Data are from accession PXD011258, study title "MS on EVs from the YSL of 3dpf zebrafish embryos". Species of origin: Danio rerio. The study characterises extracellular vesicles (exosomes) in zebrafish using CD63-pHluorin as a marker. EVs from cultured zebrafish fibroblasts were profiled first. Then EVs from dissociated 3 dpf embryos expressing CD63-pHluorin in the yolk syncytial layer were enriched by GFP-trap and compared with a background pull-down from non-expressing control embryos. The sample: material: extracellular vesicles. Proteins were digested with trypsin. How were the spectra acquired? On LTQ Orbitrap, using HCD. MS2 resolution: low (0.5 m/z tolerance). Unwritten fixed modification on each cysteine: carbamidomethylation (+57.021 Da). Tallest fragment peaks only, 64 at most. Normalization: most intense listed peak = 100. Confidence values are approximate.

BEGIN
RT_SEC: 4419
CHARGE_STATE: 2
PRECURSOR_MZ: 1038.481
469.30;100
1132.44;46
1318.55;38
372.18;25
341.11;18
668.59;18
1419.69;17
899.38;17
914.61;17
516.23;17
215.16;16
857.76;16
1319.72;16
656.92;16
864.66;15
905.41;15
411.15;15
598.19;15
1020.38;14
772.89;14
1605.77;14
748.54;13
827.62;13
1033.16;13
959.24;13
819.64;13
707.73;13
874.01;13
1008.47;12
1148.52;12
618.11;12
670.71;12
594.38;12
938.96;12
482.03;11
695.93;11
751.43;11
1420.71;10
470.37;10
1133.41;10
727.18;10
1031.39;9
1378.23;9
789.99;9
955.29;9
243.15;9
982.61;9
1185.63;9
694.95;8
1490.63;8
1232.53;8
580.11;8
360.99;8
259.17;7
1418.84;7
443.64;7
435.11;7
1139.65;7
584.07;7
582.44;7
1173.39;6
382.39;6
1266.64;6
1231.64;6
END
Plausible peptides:
1. IEEVDATSVTCSWEPPQK	very high, 99%
Modifications: only the fixed ones | Calculated monoisotopic mass: 2074.9517 Da | Species: Danio rerio
Labelled peaks: {"215.16": "a2", "243.15": "b2", "372.18": "b3 or y3", "469.30": "y4", "470.37": "y4 isotope", "580.11": "y5-H2O", "598.19": "y5", "1031.39": "y8", "1132.44": "y9", "1133.41": "y9 isotope", "1231.64": "y10", "1318.55": "y11", "1319.72": "y11 isotope", "1419.69": "y12", "1420.71": "y12 isotope", "1490.63": "y13", "1605.77": "y14"}